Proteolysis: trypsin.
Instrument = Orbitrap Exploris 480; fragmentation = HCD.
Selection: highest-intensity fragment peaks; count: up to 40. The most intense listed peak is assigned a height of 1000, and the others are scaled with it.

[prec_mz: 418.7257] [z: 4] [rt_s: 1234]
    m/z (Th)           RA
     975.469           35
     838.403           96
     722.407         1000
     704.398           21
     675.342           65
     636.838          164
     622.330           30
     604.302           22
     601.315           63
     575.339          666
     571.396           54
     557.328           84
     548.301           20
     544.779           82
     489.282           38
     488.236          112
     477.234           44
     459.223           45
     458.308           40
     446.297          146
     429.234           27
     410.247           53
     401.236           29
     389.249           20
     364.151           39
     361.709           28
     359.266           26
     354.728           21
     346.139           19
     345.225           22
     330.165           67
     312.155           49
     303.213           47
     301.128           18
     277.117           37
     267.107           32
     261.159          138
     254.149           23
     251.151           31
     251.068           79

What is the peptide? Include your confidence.
TANIALLHYADGEKR
Match confidence: 99%

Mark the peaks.
303.213  y2
489.282  y4
604.302  y5
675.342  y6
838.403  y7
975.469  y8
488.236  y8(2+)
544.779  y9(2+)
601.315  y10(2+)
636.838  y11(2+)

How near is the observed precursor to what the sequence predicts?
That is an error of -0.2 ppm, since the calculated m/z is 418.7258.

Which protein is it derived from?
Large ribosomal subunit protein uL2 (rplB, Q1D772), residues 89 to 103.